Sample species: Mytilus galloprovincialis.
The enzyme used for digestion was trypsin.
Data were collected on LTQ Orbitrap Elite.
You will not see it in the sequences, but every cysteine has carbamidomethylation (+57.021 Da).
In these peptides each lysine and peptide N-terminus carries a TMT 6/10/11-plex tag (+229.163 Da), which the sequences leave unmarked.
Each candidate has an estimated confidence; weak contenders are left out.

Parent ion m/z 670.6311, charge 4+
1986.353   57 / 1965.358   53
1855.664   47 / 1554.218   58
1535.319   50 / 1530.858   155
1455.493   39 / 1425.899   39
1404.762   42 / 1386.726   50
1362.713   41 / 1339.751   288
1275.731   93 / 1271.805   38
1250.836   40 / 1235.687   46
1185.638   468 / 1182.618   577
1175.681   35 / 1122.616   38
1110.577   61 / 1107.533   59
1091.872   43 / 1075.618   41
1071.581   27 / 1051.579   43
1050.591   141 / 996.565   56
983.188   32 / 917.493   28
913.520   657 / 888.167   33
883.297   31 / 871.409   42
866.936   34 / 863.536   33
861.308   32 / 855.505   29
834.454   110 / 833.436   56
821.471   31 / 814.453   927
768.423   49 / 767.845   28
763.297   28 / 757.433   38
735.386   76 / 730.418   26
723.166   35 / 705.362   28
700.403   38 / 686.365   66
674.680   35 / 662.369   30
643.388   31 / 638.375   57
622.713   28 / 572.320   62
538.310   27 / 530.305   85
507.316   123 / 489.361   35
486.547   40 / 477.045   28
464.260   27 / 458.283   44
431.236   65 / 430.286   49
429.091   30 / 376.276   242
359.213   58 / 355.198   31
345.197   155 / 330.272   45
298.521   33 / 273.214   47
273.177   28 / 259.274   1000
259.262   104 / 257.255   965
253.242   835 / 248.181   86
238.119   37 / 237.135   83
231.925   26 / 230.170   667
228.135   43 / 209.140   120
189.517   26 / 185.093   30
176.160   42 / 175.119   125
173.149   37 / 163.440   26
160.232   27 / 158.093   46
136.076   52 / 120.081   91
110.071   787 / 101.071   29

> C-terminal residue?
Arginine (R).

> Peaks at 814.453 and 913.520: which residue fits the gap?
Observed 99.067, residue mass 99.068, matched to valine (V).

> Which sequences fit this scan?
#1 EFKPDVTPSAVHVGNIVQGAR	99%

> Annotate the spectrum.
101.071 is imm Q | 110.071 is imm H | 120.081 is imm F | 158.093 is y1-NH3 | 175.119 is y1 | 230.170 is whole tag | 355.198 is int PSAV | 359.213 is b1 | 431.236 is y4 | 530.305 is y5 | 538.310 is b5++ | 638.375 is b7++ | 643.388 is y6 | 730.418 is b9++ | 757.433 is y7 | 814.453 is y8 | 863.536 is b3 | 913.520 is y9 | 1075.618 is b5 | 1275.731 is b7 | 1404.762 is y14 | 1530.858 is b10

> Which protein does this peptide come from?
AMP-dependent synthetase/ligase domain-containing protein (MGAL_10B064774, A0A8B6E5E3), residues 497 to 517.

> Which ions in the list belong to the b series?
b1, b3, b5, b7, b9 and b10.

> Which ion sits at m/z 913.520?
m/z: 913.520 | Ion: y9 | Description: the last 9 residues (VGNIVQGAR), charge 1+

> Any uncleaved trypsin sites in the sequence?
It has none.